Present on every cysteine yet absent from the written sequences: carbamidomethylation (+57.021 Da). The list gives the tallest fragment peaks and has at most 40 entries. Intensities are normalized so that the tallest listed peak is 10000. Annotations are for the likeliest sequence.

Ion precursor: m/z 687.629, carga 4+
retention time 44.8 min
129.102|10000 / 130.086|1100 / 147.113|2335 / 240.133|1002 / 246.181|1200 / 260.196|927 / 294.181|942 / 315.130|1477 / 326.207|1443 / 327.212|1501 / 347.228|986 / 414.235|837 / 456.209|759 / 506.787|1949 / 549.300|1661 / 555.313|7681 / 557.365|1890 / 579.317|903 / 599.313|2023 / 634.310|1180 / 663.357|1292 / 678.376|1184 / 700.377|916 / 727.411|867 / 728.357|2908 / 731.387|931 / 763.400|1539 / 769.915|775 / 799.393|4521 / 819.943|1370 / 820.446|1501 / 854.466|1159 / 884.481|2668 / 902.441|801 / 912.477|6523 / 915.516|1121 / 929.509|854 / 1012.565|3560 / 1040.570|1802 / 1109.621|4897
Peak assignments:
y1 +K: 147.113
y2 +V: 246.181
y3 +T: 347.228
y5 +PI: 557.365
y9: 915.516
y10 +P: 1012.565
y10^2: 506.787
y11 +P: 1109.621
y11^2: 555.313
y17^2: 854.466
b5: 599.313
b6 +E: 728.357
b7 +A: 799.393
b8 +I: 912.477
b9 +K: 1040.570
b10^2 +G: 549.300
b12^2 +LN(+0.98): 663.357
b15^2 +GQK: 819.943
b16^3 +P: 579.317
b22^3: 763.400
y1-H2O: 129.102
y1-NH3: 130.086
a8: 884.481
KGLN(+0.98) internal: 414.235
PGATE internal: 456.209
b15^2 iso1: 820.446
Plausible peptides:
1) RIEAEEAIKGLN(+0.98)GQKPPGATEPITVK [98%]
Elemental formula: C120H203N33O40 | Bond coverage: 15 of 25 | Neutral mass: 2746.487 Da | Order not shown by the fragments: R1-E5, L11-N12, G13-K15, G18-E21

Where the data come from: organism=Homo sapiens. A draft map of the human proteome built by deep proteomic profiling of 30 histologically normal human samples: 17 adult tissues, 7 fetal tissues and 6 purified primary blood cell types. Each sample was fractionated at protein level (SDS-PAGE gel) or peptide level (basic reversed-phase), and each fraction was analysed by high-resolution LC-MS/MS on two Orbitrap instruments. The digest was prepared with trypsin. The fragments were produced by HCD.